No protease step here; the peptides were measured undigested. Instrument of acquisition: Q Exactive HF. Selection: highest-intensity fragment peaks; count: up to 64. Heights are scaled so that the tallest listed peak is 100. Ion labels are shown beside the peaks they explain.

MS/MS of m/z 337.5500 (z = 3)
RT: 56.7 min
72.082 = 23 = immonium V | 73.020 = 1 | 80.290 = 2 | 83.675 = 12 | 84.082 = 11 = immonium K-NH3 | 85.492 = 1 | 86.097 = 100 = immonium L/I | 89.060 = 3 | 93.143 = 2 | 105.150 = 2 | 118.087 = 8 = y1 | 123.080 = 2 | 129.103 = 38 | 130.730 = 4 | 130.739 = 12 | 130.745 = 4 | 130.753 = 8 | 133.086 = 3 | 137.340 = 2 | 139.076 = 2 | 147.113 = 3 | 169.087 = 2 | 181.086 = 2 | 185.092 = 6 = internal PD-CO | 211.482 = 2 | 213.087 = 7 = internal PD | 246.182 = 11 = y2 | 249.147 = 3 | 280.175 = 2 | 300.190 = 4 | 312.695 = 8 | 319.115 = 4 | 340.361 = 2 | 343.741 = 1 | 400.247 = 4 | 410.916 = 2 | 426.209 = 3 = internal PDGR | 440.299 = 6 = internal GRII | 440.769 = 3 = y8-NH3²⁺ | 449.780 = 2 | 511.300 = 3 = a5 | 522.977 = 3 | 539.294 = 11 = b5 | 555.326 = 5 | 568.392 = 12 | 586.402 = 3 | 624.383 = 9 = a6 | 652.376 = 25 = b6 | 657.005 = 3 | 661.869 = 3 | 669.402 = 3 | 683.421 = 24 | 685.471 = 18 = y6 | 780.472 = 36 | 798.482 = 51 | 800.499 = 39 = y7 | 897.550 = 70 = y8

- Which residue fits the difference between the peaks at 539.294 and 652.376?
  gap=113.082; residue=leucine or isoleucine (L/I); residue mass=113.084

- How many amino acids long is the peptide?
  9 residues in total.

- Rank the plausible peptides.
  LPDGRIIKV
Confidence: 99%

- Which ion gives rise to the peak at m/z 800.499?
  mz=800.499; ion=y7; description=the last 7 residues (DGRIIKV), charge 1+